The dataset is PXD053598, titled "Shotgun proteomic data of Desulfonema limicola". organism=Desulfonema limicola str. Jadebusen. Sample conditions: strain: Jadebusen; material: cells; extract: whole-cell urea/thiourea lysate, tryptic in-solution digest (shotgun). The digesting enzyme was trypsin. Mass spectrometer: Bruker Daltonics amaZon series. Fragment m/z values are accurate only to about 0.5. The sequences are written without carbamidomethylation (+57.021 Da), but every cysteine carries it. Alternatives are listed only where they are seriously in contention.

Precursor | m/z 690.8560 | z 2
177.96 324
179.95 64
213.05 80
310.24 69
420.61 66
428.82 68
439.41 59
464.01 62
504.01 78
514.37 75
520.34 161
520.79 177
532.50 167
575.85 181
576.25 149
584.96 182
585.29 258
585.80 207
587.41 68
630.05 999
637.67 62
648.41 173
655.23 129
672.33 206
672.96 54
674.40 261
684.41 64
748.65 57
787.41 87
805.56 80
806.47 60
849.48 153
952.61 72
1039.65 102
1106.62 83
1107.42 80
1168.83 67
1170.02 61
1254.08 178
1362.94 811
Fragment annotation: y4 at 532.50 | y6 at 748.65 | y7 at 805.56 | y8 at 952.61 | y9 at 1039.65 | y9^2 at 520.34 | y10 at 1168.83 | y10^2 at 584.96 | b2 at 213.05 | b5 at 576.25 | b8 at 849.48 | b10 at 1106.62 | y4-H2O at 514.37 | y7-H2O at 787.41 | y10-H2O^2 at 575.85 | y10 13C at 1170.02
Possible identities:
1. LVESFGTDEQKK | 99%
Chemical formula: C60H97N15O22
Precursor mass error: +3.0 ppm
Protein: 3-methylmercaptopropionyl-CoA dehydrogenase (acdA3, A0A975BA48)